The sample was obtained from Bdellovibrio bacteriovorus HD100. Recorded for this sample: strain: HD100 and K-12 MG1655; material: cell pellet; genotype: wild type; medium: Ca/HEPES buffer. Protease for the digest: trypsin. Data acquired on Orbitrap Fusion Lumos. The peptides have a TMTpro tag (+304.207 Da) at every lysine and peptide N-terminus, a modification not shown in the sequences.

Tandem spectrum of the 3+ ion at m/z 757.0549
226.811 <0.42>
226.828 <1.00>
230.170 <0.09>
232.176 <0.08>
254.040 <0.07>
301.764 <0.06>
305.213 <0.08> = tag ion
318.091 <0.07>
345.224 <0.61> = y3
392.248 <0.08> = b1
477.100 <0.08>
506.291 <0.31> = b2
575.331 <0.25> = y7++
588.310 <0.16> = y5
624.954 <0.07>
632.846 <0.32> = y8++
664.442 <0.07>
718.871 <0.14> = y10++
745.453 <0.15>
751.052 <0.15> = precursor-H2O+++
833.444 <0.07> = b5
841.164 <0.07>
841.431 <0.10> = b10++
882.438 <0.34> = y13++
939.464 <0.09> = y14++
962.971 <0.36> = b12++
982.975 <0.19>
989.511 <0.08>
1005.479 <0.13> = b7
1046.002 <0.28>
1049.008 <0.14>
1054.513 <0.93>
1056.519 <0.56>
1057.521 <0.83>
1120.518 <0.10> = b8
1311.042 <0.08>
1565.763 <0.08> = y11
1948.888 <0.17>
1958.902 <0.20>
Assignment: SNPTEGDDKEQDVAR (confidence 0.99)
Modified residues: only the fixed ones; Molecular formula: C81[13C]14H155N23[15N]4O36; Calculated mass: 2268.1479 Da; Mass error: -2.2 ppm; Share of listed intensity explained: 37%; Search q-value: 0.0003; Protein: Uncharacterized protein (Bd1829, Q6MM19); Protein's organism: Bdellovibrio bacteriovorus; Precursor neutral mass: 2268.143 Da; Order not shown by the fragments: P3-T4, G6-D7, K9-E10, Q11-D12, V13-R15